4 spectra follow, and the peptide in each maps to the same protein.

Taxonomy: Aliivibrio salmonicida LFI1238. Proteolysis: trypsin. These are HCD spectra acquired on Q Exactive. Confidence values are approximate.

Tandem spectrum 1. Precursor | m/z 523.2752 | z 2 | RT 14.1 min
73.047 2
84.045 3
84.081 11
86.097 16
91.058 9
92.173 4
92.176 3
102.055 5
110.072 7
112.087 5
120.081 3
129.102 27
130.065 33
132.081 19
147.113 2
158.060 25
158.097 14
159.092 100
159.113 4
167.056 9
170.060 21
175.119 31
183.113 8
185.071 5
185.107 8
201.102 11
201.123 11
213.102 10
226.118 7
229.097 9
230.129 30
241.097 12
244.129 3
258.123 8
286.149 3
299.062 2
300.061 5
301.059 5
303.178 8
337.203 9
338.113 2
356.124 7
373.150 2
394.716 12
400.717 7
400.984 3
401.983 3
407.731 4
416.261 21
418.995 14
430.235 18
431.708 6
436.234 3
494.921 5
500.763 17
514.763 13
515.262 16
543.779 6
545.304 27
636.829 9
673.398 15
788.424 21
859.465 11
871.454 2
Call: WADKELQR
Conf.: secure, 99%
Assigned peaks:
73.047 2 unassigned
84.045 3 Imm-E-H2O
84.081 11 Imm-K-NH3
86.097 16 Imm-L/I
91.058 9 unassigned
92.173 4 unassigned
92.176 3 unassigned
102.055 5 Imm-E
110.072 7 unassigned
112.087 5 Imm-R-NH3
120.081 3 unassigned
129.102 27 unassigned
130.065 33 unassigned
132.081 19 unassigned
147.113 2 unassigned
158.060 25 unassigned
158.097 14 unassigned
159.092 100 Imm-W
159.113 4 unassigned
167.056 9 unassigned
170.060 21 unassigned
175.119 31 y1+
183.113 8 unassigned
185.071 5 unassigned
185.107 8 unassigned
201.102 11 unassigned
201.123 11 unassigned
213.102 10 unassigned
226.118 7 unassigned
229.097 9 unassigned
230.129 30 a2+
241.097 12 unassigned
244.129 3 int(DK)
258.123 8 b2+
286.149 3 y2-NH3+
299.062 2 unassigned
300.061 5 unassigned
301.059 5 unassigned
303.178 8 y2+
337.203 9 y5++
338.113 2 unassigned
356.124 7 unassigned
373.150 2 b3+
394.716 12 y6++
400.717 7 unassigned
400.984 3 unassigned
401.983 3 unassigned
407.731 4 unassigned
416.261 21 y3+
418.995 14 unassigned
430.235 18 y7++
431.708 6 unassigned
436.234 3 unassigned
494.921 5 unassigned
500.763 17 unassigned
514.763 13 precursor-NH3++
515.262 16 precursor-NH3++ iso1
543.779 6 unassigned
545.304 27 y4+
636.829 9 unassigned
673.398 15 y5+
788.424 21 y6+
859.465 11 y7+
871.454 2 unassigned

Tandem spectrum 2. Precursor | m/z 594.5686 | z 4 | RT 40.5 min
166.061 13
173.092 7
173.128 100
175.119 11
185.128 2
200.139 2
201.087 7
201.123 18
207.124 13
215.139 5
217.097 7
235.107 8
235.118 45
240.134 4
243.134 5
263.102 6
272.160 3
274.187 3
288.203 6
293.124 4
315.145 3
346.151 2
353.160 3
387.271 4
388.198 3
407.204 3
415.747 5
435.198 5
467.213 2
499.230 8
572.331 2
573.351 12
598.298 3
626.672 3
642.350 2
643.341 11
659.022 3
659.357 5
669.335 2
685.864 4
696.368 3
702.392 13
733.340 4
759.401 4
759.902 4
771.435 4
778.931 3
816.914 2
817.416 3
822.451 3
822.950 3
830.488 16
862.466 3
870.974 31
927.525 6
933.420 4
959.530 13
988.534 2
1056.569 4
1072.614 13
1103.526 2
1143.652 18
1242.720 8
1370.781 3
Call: SLAEPHPSWQVALEKEWLVR
Conf.: secure, 99%
Assigned peaks:
166.061 13 unassigned
173.092 7 int(AE-CO)
173.128 100 a2+
175.119 11 y1+
185.128 2 int(LA)
200.139 2 unassigned
201.087 7 int(AE)
201.123 18 b2+
207.124 13 int(PH-CO)
215.139 5 int(LE-CO)
217.097 7 unassigned
235.107 8 unassigned
235.118 45 int(PH)
240.134 4 unassigned
243.134 5 int(LE)
263.102 6 unassigned
272.160 3 b3+
274.187 3 y2+
288.203 6 unassigned
293.124 4 unassigned
315.145 3 int(WQ)
346.151 2 unassigned
353.160 3 unassigned
387.271 4 y3+
388.198 3 unassigned
407.204 3 unassigned
415.747 5 y6++
435.198 5 int(AEPH)
467.213 2 unassigned
499.230 8 int(PSWQ)
572.331 2 y9++
573.351 12 y4+
598.298 3 int(PSWQV)
626.672 3 y15+++
642.350 2 unassigned
643.341 11 unassigned
659.022 3 y16+++
659.357 5 y16+++ iso1
669.335 2 int(PSWQVA)
685.864 4 unassigned
696.368 3 unassigned
702.392 13 y5+
733.340 4 int(PHPSWQ)
759.401 4 unassigned
759.902 4 unassigned
771.435 4 unassigned
778.931 3 y12++
816.914 2 unassigned
817.416 3 unassigned
822.451 3 y13++
822.950 3 y13++ iso1
830.488 16 y6+
862.466 3 y14-NH3++
870.974 31 y14++
927.525 6 unassigned
933.420 4 unassigned
959.530 13 y7+
988.534 2 unassigned
1056.569 4 unassigned
1072.614 13 y8+
1103.526 2 unassigned
1143.652 18 y9+
1242.720 8 y10+
1370.781 3 y11+

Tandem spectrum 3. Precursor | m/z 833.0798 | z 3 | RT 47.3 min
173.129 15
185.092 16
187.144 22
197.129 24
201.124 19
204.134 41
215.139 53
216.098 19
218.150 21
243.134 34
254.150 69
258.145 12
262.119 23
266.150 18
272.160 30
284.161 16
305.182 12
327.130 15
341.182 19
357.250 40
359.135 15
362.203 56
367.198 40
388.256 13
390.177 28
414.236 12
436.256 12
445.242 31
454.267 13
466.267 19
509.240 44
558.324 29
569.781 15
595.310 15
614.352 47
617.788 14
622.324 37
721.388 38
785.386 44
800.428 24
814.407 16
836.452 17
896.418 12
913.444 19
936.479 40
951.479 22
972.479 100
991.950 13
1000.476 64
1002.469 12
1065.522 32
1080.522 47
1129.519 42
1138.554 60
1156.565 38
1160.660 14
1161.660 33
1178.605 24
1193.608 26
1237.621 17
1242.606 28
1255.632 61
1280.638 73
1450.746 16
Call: KGDLSIWGDPSVLESQYLM[+15.9949]GSAK
Conf.: secure, 99%
Assigned peaks:
173.129 15 unassigned
185.092 16 int(PS)
187.144 22 unassigned
197.129 24 unassigned
201.124 19 y2-NH3+
204.134 41 unassigned
215.139 53 int(LE-CO)
216.098 19 int(SQ)
218.150 21 y2+
243.134 34 int(LE)
254.150 69 unassigned
258.145 12 unassigned
262.119 23 unassigned
266.150 18 int(PSV-H2O)
272.160 30 unassigned
284.161 16 int(PSV)
305.182 12 y3+
327.130 15 unassigned
341.182 19 unassigned
357.250 40 unassigned
359.135 15 int(WGD)
362.203 56 y4+
367.198 40 unassigned
388.256 13 unassigned
390.177 28 unassigned
414.236 12 b4+
436.256 12 unassigned
445.242 31 y5-CH4SO+
454.267 13 unassigned
466.267 19 unassigned
509.240 44 y5+
558.324 29 y6-CH4SO+
569.781 15 b11-H2O++
595.310 15 unassigned
614.352 47 b6+
617.788 14 unassigned
622.324 37 y6+
721.388 38 y7-CH4SO+
785.386 44 y7+
800.428 24 b7+
814.407 16 unassigned
836.452 17 unassigned
896.418 12 y8-NH3+
913.444 19 y8+
936.479 40 y9-CH4SO+
951.479 22 unassigned
972.479 100 b9+
991.950 13 unassigned
1000.476 64 y9+
1002.469 12 unassigned
1065.522 32 y10-CH4SO+
1080.522 47 unassigned
1129.519 42 y10+
1138.554 60 b11-H2O+
1156.565 38 b11+
1160.660 14 unassigned
1161.660 33 unassigned
1178.605 24 y11-CH4SO+
1193.608 26 unassigned
1237.621 17 b12-H2O+
1242.606 28 y11+
1255.632 61 b12+
1280.638 73 unassigned
1450.746 16 unassigned

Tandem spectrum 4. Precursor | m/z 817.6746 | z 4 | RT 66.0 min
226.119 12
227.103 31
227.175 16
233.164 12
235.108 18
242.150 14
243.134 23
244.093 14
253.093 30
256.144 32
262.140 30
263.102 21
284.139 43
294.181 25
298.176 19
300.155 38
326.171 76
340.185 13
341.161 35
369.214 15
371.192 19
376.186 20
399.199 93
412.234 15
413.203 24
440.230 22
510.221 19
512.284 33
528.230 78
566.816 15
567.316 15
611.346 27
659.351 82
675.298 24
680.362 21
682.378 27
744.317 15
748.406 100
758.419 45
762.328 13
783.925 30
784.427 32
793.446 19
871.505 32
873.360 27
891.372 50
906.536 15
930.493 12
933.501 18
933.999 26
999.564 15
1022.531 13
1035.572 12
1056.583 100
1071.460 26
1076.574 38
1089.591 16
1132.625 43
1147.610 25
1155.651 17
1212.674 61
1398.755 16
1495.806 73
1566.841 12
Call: SLPIDSDFSEPTLGLEAPWGVGQLVFIHDK
Conf.: probable, 90%
Assigned peaks:
226.119 12 unassigned
227.103 31 unassigned
227.175 16 unassigned
233.164 12 unassigned
235.108 18 unassigned
242.150 14 unassigned
243.134 23 unassigned
244.093 14 unassigned
253.093 30 unassigned
256.144 32 unassigned
262.140 30 y2+
263.102 21 unassigned
284.139 43 unassigned
294.181 25 unassigned
298.176 19 b3+
300.155 38 int(GLE)
326.171 76 int(PID)
340.185 13 unassigned
341.161 35 int(PWG)
369.214 15 int(PTLG)
371.192 19 int(GLEA)
376.186 20 unassigned
399.199 93 y3+
412.234 15 unassigned
413.203 24 int(PIDS)
440.230 22 int(PWGV)
510.221 19 unassigned
512.284 33 y4+
528.230 78 int(PIDSD)
566.816 15 unassigned
567.316 15 unassigned
611.346 27 unassigned
659.351 82 y5+
675.298 24 int(PIDSDF)
680.362 21 unassigned
682.378 27 unassigned
744.317 15 unassigned
748.406 100 y13++
758.419 45 y6+
762.328 13 unassigned
783.925 30 y14++
784.427 32 y14++ iso1
793.446 19 unassigned
871.505 32 y7+
873.360 27 unassigned
891.372 50 unassigned
906.536 15 unassigned
930.493 12 unassigned
933.501 18 y17++
933.999 26 y17++ iso1
999.564 15 y8+
1022.531 13 unassigned
1035.572 12 unassigned
1056.583 100 y9+
1071.460 26 unassigned
1076.574 38 unassigned
1089.591 16 unassigned
1132.625 43 unassigned
1147.610 25 unassigned
1155.651 17 y10+
1212.674 61 y11+
1398.755 16 y12+
1495.806 73 y13+
1566.841 12 y14+
Looks chimeric with: GNWNLESLQDYPELLTEGVFK (3+), giving 294.181: y2+; 680.362: y6+; 793.446: y7+; 906.536: y8+; 1035.572: y9+; 1132.625: y10+

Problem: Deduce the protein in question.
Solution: Exported protein (VSAL_II0361, B6EQY5).

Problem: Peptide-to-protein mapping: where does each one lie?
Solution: WADKELQR (52-59), SLPIDSDFSEPTLGLEAPWGVGQLVFIHDK (130-159), KGDLSIWGDPSVLESQYLMGSAK (329-351), SLAEPHPSWQVALEKEWLVR (358-377).

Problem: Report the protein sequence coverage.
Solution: 21%, that is 81 of 380 residues.